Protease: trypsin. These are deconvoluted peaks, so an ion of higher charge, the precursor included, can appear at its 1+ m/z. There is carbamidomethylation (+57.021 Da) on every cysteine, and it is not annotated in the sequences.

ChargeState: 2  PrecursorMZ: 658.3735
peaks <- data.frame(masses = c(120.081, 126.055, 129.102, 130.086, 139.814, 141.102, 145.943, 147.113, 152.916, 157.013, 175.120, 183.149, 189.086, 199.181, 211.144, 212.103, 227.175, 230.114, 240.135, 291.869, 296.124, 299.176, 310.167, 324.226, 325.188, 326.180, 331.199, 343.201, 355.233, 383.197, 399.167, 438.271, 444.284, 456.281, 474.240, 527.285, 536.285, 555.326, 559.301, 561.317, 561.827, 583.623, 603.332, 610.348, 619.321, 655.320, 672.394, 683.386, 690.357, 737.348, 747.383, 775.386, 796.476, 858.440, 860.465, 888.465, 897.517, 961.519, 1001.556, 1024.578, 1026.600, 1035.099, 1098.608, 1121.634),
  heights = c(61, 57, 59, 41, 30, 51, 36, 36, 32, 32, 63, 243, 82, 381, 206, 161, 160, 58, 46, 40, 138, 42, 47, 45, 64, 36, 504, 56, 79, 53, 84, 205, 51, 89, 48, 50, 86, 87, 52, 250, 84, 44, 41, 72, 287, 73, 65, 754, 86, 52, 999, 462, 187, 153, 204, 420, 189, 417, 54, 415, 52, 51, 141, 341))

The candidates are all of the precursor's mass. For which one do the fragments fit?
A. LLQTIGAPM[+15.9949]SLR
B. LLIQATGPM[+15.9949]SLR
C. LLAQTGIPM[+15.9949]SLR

Option A, LLQTIGAPM[+15.9949]SLR.

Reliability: 99%
Peak labels: 175.120 is y(1) | 199.181 is a(2) | 227.175 is b(2) | 355.233 is b(3) | 438.271 is b(4)-H2O | 456.281 is b(4) | 536.285 is y(10)-H2O++ | 555.326 is y(5)-CH4SO | 619.321 is y(5) | 683.386 is y(7)-CH4SO | 690.357 is y(6) | 747.383 is y(7) | 860.465 is y(8) | 897.517 is y(9)-CH4SO | 961.519 is y(9)